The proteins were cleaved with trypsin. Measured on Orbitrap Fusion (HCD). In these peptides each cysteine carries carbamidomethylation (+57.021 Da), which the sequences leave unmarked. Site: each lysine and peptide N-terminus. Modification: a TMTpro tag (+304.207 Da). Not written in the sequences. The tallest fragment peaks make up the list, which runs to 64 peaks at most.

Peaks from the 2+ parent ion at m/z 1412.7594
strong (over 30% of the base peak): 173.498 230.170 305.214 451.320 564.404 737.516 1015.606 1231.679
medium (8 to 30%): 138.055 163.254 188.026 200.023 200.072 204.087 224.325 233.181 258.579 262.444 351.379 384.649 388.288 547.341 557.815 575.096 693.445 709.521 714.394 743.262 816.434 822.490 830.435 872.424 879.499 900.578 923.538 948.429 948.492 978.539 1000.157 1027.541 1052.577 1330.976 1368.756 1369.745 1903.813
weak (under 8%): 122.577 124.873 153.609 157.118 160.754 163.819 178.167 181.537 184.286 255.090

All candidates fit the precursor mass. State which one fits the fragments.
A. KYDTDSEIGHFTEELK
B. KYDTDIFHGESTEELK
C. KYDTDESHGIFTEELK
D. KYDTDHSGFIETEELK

Candidate D. b and y ion matches: 9 for A, 9 for B, 9 for C and 12 for D.

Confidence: very strong, 99%
Identified fragments:
m/z 305.214: intact tag
m/z 451.320: y1+
m/z 564.404: y2+
m/z 693.445: y3+
m/z 709.521: a1+
m/z 737.516: b1+
m/z 822.490: y4+
m/z 830.435: b9++
m/z 900.578: b2+
m/z 923.538: y5+
m/z 1015.606: b3+
m/z 1052.577: y6+
m/z 1231.679: b5+
m/z 1369.745: y9+